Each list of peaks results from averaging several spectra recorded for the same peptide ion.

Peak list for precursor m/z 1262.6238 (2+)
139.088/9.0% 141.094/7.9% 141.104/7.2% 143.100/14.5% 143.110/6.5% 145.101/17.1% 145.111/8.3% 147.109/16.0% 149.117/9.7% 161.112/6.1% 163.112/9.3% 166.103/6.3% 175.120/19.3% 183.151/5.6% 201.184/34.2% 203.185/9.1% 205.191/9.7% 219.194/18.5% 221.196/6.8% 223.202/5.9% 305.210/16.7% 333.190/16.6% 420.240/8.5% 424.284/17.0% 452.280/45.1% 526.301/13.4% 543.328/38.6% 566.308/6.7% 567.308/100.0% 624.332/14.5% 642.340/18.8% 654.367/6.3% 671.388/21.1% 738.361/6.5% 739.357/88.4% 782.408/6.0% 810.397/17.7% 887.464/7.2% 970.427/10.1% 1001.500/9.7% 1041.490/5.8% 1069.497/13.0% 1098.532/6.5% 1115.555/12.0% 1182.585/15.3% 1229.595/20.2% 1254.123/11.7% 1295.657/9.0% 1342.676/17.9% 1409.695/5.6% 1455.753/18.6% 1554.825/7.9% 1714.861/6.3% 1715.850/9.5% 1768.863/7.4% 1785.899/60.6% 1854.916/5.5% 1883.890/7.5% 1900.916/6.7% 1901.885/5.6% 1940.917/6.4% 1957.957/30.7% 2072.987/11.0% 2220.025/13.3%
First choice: [iTRAQ8plex]-FDGN[Deamidated]AC[Carbamidomethyl]VLLNNNSEQPIGTR
Probability: 0.99
Other contenders: nothing close
Modified residues: an iTRAQ 8-plex tag on the N-terminus, deamidation on N4 and carbamidomethylation on C6
Theoretical neutral mass: 2523.2331 Da
Bonds covered: 16 of 19
Source protein: Large ribosomal subunit protein uL14 (rplN, P0ADY3)
Species: Escherichia coli
Assignments: y1 (175.120), whole tag (305.210), y3 (333.190), a1 (424.284), b1 (452.280), y5-NH3 (526.301), y5 (543.328), b2 (567.308), b3 (624.332), y6-NH3 (654.367), y6 (671.388), b4 (739.357), y7-H2O (782.408), b5 (810.397), y8 (887.464), b6 (970.427), y9 (1001.500), a7 (1041.490), b7 (1069.497), y10-NH3 (1098.532), y10 (1115.555), b8 (1182.585), y11 (1229.595), parent-NH3++ (1254.123), b9 (1295.657), y12 (1342.676), b10 (1409.695), y13 (1455.753), y14 (1554.825), y15 (1714.861), y15 13C (1715.850), y16-NH3 (1768.863), y16 (1785.899), y17-NH3 (1883.890), y17 (1900.916), y18-NH3 (1940.917), y18 (1957.957), y19 (2072.987)

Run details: Source species: Escherichia coli. Fragmented using HCD.